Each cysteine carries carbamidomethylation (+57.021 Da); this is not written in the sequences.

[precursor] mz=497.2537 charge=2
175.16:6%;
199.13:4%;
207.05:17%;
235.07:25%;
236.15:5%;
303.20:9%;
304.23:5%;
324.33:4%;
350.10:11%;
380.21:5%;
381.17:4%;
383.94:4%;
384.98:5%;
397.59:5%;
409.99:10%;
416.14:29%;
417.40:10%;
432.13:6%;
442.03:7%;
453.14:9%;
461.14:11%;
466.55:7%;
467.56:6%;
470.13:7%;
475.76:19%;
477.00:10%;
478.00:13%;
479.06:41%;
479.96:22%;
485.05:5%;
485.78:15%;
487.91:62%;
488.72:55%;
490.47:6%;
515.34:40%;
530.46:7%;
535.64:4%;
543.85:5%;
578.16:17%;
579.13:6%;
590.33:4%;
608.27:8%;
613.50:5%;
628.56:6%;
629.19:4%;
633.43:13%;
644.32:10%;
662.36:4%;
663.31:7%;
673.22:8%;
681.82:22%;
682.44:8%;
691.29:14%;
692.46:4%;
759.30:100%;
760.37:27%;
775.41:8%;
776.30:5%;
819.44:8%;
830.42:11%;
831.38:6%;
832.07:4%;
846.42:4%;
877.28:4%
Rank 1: YADEVIQR (prob. 99%)
Formula: C43H68N12O15
Precursor error: +0.1 ppm
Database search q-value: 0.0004
From protein: Large ribosomal subunit protein uL6c (KP509_25G034500, A0A8T2RRT6)
Measured neutral mass: 992.493 Da
Interpreted peaks:
- y6, 759.30
- precursor-H2O^2+, 487.91
- b4, 479.06
- y4, 515.34
- y3, 416.14
- y6 isotope, 760.37
- b2, 235.07
- b5, 578.16
- a2, 207.05
- b6, 691.29
- y7, 830.42
- b3, 350.10
- b4-H2O, 461.14
- y5, 644.32
- y2, 303.20
- b7, 819.44
- b6-H2O, 673.22
- a6, 663.31
- b5 isotope, 579.13
- y1, 175.16
- y7 isotope, 831.38
- y6^2+, 380.21
- b6 isotope, 692.46

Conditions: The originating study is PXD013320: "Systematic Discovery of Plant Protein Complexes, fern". Derived from Ceratopteris richardii. Recorded for this sample: run type: fraction series; material: frond extract; extract: native extract, size exclusion chromatography. enzyme=trypsin. What were the spectra measured on? Orbitrap Fusion. Expect fragment mass errors of up to 0.5 m/z.